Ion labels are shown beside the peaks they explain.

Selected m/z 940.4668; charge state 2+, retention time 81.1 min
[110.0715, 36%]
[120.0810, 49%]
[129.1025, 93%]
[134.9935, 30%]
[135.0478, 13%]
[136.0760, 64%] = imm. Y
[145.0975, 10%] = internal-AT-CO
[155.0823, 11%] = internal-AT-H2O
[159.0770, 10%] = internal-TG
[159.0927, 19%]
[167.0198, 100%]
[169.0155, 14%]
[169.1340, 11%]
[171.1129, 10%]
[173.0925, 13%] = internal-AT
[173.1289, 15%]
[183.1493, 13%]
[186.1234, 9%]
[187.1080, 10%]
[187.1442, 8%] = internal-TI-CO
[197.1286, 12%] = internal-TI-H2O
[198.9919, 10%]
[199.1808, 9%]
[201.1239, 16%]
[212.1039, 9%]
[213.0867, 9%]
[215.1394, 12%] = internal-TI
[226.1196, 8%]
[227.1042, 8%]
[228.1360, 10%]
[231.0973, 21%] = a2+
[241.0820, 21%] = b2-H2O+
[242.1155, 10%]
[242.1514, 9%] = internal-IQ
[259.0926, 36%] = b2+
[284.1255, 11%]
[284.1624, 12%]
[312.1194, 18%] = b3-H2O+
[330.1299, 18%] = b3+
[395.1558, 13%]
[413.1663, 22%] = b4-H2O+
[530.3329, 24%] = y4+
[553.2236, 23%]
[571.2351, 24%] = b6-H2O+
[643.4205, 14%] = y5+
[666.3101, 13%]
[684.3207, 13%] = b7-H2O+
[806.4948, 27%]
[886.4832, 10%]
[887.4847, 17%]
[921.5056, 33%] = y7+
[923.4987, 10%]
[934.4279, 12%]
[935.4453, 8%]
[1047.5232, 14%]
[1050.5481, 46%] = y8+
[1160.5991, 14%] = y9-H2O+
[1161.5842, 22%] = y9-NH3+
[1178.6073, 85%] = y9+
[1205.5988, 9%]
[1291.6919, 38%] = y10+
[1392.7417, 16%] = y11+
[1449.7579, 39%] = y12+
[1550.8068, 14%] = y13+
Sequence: EEATGTIQEDYLRELL
Certainty: 99%
Theoretical neutral mass: 1878.9211 Da; Error: -1.1 ppm; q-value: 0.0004; Measured neutral mass: 1878.919 Da; Order not shown by the fragments: D10-Y11, R13-L16

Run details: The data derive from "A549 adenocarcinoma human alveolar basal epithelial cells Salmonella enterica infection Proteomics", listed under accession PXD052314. The study's record names Escherichia coli and Homo sapiens. Experimental condition: strain: A549; material: cells. Which protease was used? None; the peptides were measured undigested. Spectra were acquired by HCD fragmentation; the instrument was Orbitrap Exploris 480.